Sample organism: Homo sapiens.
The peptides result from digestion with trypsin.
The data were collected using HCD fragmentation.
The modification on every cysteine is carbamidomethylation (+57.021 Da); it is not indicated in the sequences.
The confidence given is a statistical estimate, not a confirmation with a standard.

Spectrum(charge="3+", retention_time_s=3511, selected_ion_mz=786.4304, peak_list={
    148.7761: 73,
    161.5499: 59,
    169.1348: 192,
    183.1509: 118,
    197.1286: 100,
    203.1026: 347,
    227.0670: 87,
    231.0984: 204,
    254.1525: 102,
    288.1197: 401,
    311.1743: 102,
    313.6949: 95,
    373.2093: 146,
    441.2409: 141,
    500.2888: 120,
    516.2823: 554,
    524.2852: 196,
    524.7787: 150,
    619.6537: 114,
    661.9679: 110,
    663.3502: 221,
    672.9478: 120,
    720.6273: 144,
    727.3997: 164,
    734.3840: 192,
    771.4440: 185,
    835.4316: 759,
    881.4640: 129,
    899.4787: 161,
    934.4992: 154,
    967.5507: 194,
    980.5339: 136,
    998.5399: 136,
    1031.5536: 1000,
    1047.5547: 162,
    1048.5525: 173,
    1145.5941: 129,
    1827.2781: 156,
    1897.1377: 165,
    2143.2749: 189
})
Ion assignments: internal PV-CO 169.1348, internal PV 197.1286, a2 203.1026, b2 231.0984, b3 288.1197, y9++ 516.2823, y5 663.3502, b7 727.3997, y6 734.3840, y7 835.4316, b9-H2O 881.4640, b9 899.4787, y8 934.4992, y9-CH4SO 967.5507, b10-H2O 980.5339, b10 998.5399, y9 1031.5536, y10 1145.5941
Suggested sequence: TEGINLVTAVLTNPVTAQM[+15.9949]QIK - 99%
Modified residues: oxidation on M19
Formula: C102H177N27O34S
Intensity explained: 64%
Cleavages seen: 11 of 21
Measured neutral mass: 2356.269 Da